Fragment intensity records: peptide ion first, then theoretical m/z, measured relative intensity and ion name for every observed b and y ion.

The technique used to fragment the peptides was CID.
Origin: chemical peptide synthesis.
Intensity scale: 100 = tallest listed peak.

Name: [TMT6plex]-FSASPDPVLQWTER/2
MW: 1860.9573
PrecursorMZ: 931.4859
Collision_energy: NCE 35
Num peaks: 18
377.239 5 b1
464.271 5 b2
535.308 8 b3
591.289 2 y4
622.340 15 b4
719.393 4 b5
832.431 2 y6
834.419 84 b6
1028.552 100 y8
1030.541 4 b8
1143.625 4 b9
1240.632 13 y10
1271.683 4 b10
1327.664 6 y11
1398.701 4 y12
1457.763 1 b11
1485.733 7 y13
1687.853 3 b13

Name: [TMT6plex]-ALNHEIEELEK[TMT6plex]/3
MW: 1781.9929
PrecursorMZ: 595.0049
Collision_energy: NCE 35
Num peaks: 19
333.200 14 b4^2+
376.276 30 y1
397.722 76 b5^2+
454.264 43 b6^2+
505.318 65 y2
518.785 57 b7^2+
528.334 10 b3
559.811 1 y7^2+
583.306 100 b8^2+
618.402 28 y3
628.340 1 y8^2+
639.848 38 b9^2+
665.393 8 b4
704.370 23 b10^2+
747.445 23 y4
794.436 6 b5
876.488 26 y5
907.520 3 b6
989.572 12 y6

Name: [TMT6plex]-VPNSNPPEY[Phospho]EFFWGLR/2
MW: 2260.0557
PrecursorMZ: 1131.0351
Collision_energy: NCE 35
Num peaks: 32
329.239 10 b1
345.224 2 y3
531.304 6 y4
540.334 4 b3
599.260 2 y8^2+
627.366 5 b4
678.372 3 y5
712.308 3 y10^2+
741.409 60 b5
760.834 12 y11^2+
817.856 2 y12^2+
825.441 11 y6
838.462 2 b6
861.372 8 y13^2+
918.393 7 y14^2+
935.515 2 b7
954.483 3 y7
966.919 11 y15^2+
1064.557 11 b8
1197.513 6 y8
1307.587 1 b9
1326.555 2 y9
1423.608 11 y10
1436.630 3 b10
1520.661 100 y11
1583.698 2 b11
1634.704 4 y12
1721.736 4 y13
1730.766 3 b12
1835.779 7 y14
1916.846 6 b13
1932.832 27 y15

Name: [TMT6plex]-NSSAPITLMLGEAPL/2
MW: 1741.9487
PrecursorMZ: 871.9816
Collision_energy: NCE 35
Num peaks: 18
300.192 14 y3
431.245 5 b2
486.256 4 y5
518.277 4 b3
589.314 26 b4
599.340 7 y6
730.380 9 y7
799.451 14 b6
843.464 2 y8
900.499 5 b7
944.512 5 y9
1013.583 25 b8
1144.623 25 b9
1154.649 12 y11
1257.707 14 b10
1314.729 2 b11
1443.771 33 b12
1514.809 100 b13

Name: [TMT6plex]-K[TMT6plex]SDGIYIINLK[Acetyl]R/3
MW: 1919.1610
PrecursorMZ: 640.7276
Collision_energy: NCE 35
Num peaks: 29
294.218 2 b1^2+
337.734 2 b2^2+
345.224 3 y2
395.247 100 b3^2+
423.758 18 b4^2+
458.309 4 y3
480.300 30 b5^2+
481.295 3 y7^2+
537.837 1 y8^2+
561.832 43 b6^2+
572.352 17 y4
587.428 1 b1
618.374 36 b7^2+
623.861 5 y10^2+
667.377 4 y11^2+
674.916 19 b8^2+
685.436 20 y5
731.937 23 b9^2+
788.479 16 b10^2+
789.487 10 b3
798.520 18 y6
846.509 5 b4
873.532 12 b11^2+
959.593 3 b5
961.583 16 y7
1074.667 1 y8
1131.688 25 y9
1235.740 1 b7
1348.824 1 b8

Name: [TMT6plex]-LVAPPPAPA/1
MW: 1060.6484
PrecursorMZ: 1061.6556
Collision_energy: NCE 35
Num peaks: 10
343.254 5 b1
355.198 2 y4
442.323 12 b2
452.250 24 y5
513.360 40 b3
549.303 100 y6
610.413 9 b4
620.340 15 y7
875.555 41 b7
972.608 3 b8

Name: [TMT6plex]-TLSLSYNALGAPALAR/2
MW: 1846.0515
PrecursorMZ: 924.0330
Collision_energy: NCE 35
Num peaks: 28
331.218 27 b1
359.240 3 y3
430.277 1 y4
444.302 33 b2
527.330 44 y5
531.334 59 b3
598.367 17 y6
602.328 1 y12^2+
644.418 38 b4
655.389 53 y7
731.450 43 b5
768.473 34 y8
839.510 36 y9
894.513 15 b6
953.553 45 y10
1008.556 37 b7
1079.593 50 b8
1116.616 51 y11
1192.677 40 b9
1203.648 100 y12
1249.699 31 b10
1316.732 37 y13
1320.736 52 b11
1403.764 58 y14
1488.826 3 b13
1516.848 33 y15
1601.910 4 b14
1672.947 9 b15

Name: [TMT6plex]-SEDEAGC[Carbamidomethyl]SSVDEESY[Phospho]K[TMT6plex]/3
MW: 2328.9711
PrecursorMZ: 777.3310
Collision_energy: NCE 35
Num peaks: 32
310.156 1 y2^2+
353.672 3 y3^2+
376.276 27 y1
418.194 10 y4^2+
446.245 4 b2
482.715 2 y5^2+
540.228 8 y6^2+
561.272 8 b3
589.763 17 y7^2+
619.305 30 y2
633.279 12 y8^2+
676.795 12 y9^2+
690.314 13 b4
706.337 54 y3
756.810 100 y10^2+
761.352 42 b5
785.321 1 y11^2+
818.373 9 b6
820.839 5 y12^2+
835.380 9 y4
942.874 4 y14^2+
964.423 4 y5
978.404 20 b7
1007.395 2 y15^2+
1065.436 11 b8
1079.450 23 y6
1152.468 6 b9
1178.518 1 y7
1251.536 19 b10
1366.563 5 b11
1495.606 3 b12
1624.648 1 b13

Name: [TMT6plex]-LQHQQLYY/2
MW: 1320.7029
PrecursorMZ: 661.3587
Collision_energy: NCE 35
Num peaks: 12
345.145 3 y2
368.719 6 b4^2+
432.748 46 b5^2+
471.313 3 b2
489.290 100 b6^2+
570.822 81 b7^2+
586.287 2 y4
608.372 9 b3
736.430 9 b4
851.405 1 y6
864.489 6 b5
977.573 5 b6

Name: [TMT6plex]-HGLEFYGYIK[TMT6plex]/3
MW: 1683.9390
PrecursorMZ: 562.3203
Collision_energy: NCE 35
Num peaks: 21
245.184 1 y2^2+
326.715 5 y3^2+
333.692 4 b4^2+
376.276 83 y1
407.226 27 b5^2+
436.758 6 y5^2+
488.758 29 b6^2+
489.360 75 y2
510.292 4 y6^2+
517.269 75 b7^2+
537.335 2 b3
598.801 100 b8^2+
652.423 17 y3
655.343 70 b9^2+
666.377 4 b4
709.445 37 y4
813.446 11 b5
872.508 3 y5
976.509 2 b6
1033.530 5 b7
1196.594 1 b8

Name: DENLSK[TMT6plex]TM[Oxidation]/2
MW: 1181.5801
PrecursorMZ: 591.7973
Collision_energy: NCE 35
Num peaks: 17
245.077 7 b2
267.101 37 y2
356.199 1 y4^2+
359.120 28 b3
412.741 5 y5^2+
458.750 2 b6^2+
469.763 41 y6^2+
472.204 33 b4
509.274 15 b7^2+
534.284 2 y7^2+
559.236 40 b5
624.359 31 y3
711.391 100 y4
824.475 15 y5
916.494 69 b6
938.518 3 y6
1017.541 25 b7

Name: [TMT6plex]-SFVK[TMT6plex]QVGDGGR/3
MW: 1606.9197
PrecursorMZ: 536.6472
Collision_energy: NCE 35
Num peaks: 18
175.119 4 y1
289.162 48 y3
317.202 2 b1
404.189 2 y4
461.210 14 y5
464.271 3 b2
523.301 6 y8^2+
524.831 17 b5^2+
560.279 6 y6
563.339 2 b3
572.835 3 y9^2+
574.366 17 b6^2+
602.876 5 b7^2+
646.370 6 y10^2+
660.390 100 b8^2+
688.337 2 y7
688.901 6 b9^2+
717.411 18 b10^2+